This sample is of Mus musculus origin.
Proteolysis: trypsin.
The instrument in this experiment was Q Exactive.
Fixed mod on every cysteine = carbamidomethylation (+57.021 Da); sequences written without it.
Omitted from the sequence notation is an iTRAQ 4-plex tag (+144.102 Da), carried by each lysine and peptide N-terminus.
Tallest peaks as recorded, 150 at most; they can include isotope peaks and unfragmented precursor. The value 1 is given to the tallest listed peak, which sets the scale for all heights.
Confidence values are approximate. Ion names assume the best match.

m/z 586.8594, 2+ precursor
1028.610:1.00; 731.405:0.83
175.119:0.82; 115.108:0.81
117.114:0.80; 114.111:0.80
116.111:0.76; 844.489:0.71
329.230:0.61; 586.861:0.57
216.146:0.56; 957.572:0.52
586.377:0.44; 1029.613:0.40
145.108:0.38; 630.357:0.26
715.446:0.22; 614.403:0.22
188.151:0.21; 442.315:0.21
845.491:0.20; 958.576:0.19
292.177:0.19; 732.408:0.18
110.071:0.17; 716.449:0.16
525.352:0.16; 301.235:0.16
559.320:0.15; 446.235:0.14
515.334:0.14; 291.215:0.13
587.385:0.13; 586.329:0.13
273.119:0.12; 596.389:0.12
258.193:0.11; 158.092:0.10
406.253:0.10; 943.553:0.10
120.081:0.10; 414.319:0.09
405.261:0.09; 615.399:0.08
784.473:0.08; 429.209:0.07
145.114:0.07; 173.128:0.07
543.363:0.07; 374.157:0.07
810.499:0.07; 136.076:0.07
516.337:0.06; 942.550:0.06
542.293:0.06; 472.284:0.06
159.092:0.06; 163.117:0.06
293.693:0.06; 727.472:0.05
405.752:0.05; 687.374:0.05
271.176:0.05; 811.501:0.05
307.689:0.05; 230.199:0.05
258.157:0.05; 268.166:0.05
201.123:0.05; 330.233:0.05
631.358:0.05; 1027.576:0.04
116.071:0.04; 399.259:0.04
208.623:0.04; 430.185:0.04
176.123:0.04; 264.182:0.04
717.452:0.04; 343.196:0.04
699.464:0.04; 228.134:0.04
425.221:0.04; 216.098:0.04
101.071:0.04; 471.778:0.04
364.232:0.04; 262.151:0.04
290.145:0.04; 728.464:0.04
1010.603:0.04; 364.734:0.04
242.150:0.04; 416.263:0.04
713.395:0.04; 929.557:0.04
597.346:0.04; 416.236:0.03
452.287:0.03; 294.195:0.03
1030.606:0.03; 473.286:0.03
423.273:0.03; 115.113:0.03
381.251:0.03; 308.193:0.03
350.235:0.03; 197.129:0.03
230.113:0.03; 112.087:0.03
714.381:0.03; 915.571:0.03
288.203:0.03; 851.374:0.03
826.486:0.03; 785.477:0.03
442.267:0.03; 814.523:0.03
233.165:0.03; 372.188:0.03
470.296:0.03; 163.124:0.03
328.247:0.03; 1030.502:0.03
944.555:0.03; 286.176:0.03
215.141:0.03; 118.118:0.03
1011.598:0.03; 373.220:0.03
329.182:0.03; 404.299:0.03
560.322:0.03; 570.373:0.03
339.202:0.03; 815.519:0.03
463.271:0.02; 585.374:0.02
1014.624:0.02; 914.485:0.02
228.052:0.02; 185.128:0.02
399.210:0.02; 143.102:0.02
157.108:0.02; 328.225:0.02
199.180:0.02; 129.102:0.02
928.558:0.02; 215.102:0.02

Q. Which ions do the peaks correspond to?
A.
m/z 175.119: y1
m/z 290.145: y2
m/z 446.235: y4
m/z 559.320: y5
m/z 630.357: y6
m/z 731.405: y7
m/z 844.489: y8
m/z 957.572: y9
m/z 216.146: b1
m/z 329.230: b2
m/z 442.315: b3
m/z 543.363: b4
m/z 614.403: b5
m/z 157.108: y1-H2O
m/z 158.092: y1-NH3
m/z 273.119: y2-NH3
m/z 372.188: y3-NH3
m/z 429.209: y4-NH3
m/z 542.293: y5-NH3
m/z 713.395: y7-H2O
m/z 714.381: y7-NH3
m/z 826.486: y8-H2O
m/z 525.352: b4-H2O
m/z 596.389: b5-H2O
m/z 188.151: a1
m/z 301.235: a2
m/z 414.319: a3
m/z 586.861: p++
m/z 185.128: AL internal
m/z 197.129: IT-H2O internal
m/z 215.102: VD internal
m/z 215.141: IT internal
m/z 242.150: ALG internal
m/z 268.166: ITA-H2O internal
m/z 286.176: ITA internal
m/z 328.225: IIT internal
m/z 343.196: TALG internal
m/z 399.259: IITA internal
m/z 112.087: imm R-NH3
m/z 145.108: intact tag
m/z 114.111: reporter ion
m/z 115.108: reporter ion
m/z 115.113: reporter ion
m/z 116.111: reporter ion
m/z 117.114: reporter ion
m/z 118.118: reporter ion iso1
m/z 176.123: y1 iso1
m/z 330.233: b2 iso1
m/z 560.322: y5 iso1
m/z 631.358: y6 iso1
m/z 732.408: y7 iso1
m/z 845.491: y8 iso1
m/z 958.576: y9 iso1

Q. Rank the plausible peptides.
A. AIITALGVDR, probability 0.99